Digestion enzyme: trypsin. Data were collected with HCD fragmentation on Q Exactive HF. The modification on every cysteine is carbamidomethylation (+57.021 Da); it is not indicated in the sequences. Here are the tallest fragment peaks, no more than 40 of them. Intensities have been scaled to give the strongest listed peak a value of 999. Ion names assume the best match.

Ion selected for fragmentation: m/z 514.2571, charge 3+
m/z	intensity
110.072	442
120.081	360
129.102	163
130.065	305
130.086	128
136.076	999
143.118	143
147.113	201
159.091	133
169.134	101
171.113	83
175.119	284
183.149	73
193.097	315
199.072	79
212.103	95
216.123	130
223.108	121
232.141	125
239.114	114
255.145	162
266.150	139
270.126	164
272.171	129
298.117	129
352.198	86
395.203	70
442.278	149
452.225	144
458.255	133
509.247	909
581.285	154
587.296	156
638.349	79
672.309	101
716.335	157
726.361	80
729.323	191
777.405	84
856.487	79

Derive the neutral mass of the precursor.
1539.749 Da. Working: subtract the proton mass 1.00728 from the m/z, then multiply by 3.

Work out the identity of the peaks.
175.119,y1
272.171,y2
458.255,y3
587.296,y4
716.335,y5
239.114,b2
352.198,b3
726.361,b6
255.145,y2-NH3
110.072,Imm-H
136.076,Imm-Y
159.091,Imm-W

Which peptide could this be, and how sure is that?
HTIYPNVEEWPR - 0.99

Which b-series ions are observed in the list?
b2, b3 and b6.